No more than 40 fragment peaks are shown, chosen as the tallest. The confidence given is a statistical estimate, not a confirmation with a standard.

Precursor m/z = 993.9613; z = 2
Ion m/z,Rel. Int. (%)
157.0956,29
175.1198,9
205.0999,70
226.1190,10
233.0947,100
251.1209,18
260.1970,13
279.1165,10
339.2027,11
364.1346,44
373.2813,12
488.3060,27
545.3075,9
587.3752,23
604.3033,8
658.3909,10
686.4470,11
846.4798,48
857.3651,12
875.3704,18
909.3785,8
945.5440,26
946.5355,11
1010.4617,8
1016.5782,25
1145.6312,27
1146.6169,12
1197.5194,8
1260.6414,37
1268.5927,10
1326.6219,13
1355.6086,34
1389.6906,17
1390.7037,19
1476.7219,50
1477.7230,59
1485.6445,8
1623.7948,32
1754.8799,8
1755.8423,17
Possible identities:
1. TMMFSEDEAVC(cam)VVDLLK, probability 99%
Modifications: carbamidomethylation on C11
Chemical formula: C85H139N19O29S3
Calculated monoisotopic mass: 1985.9148 Da
Bonds covered: 14 of 16
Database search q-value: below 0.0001
Source protein: Kinectin 1 (Ktn1, A0A8C2MDD5)
Taxon: Cricetulus griseus
Peak annotations:
260.20  y2
373.28  y3
488.31  y4
587.38  y5
686.45  y6
846.48  y7
945.54  y8
1016.58  y9
1145.63  y10
1260.64  y11
1389.69  y12
1476.72  y13
1623.79  y14
233.09  b2
364.13  b3
205.10  a2
251.12  int MF-28
279.12  int MF
1390.70  y12+i
1477.72  y13+i

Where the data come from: The origin of the sample is Cricetulus griseus. Cells were lysed in RIPA buffer with sonication, then digested with trypsin by semi-automated SP3. Peptides were separated by nano C18 reversed-phase LC with a 150 min gradient and analysed by Orbitrap DDA (top 20 HCD) in positive mode. Experimental condition: strain: CHO-K1 (monoclonal antibody producing); material: cells; medium: SFM-II; treatment: 37 °C (no shift). Protease for the digest: trypsin. Acquired on Orbitrap Eclipse with HCD.